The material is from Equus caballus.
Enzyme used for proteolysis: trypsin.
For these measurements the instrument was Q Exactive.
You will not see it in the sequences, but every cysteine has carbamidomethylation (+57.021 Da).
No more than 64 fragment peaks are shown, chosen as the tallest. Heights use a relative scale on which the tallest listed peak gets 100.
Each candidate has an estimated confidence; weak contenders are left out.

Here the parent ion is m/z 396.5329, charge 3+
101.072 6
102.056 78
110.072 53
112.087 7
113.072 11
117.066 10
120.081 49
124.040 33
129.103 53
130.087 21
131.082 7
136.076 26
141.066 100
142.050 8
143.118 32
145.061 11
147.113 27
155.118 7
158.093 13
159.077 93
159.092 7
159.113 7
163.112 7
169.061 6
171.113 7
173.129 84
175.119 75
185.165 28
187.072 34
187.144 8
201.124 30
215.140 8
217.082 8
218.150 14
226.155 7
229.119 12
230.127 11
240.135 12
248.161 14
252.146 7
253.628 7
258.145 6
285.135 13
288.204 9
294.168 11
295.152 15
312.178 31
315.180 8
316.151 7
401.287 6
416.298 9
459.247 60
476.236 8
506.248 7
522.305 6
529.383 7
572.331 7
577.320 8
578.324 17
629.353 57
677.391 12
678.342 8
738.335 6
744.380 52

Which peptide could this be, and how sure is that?
GEGSLDGLFHR
Probability correct: 0.99

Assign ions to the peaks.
{"a2": 159.077, "int. SL-CO": 173.129, "imm E": 102.056, "y1": 175.119, "y3": 459.247, "y5": 629.353, "imm H": 110.072, "y6": 744.380, "imm F": 120.081, "b2": 187.072, "int. GL-CO": 143.118, "y2": 312.178, "int. SL": 201.124, "y2-NH3": 295.152, "y1-NH3": 158.093, "int. FH": 285.135, "int. GSL-H2O": 240.135, "int. LD": 229.119, "y2-H2O": 294.168, "int. GS": 145.061, "y3^2": 230.127, "int. GS-CO": 117.066, "y5^2": 315.180, "int. GL": 171.113, "imm R-NH3": 112.087, "int. SLD": 316.151, "y4": 572.331, "b2-H2O": 169.061, "int. GSL": 258.145}

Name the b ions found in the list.
b2.

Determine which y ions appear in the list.
y1, y2, y3, y4, y5 and y6.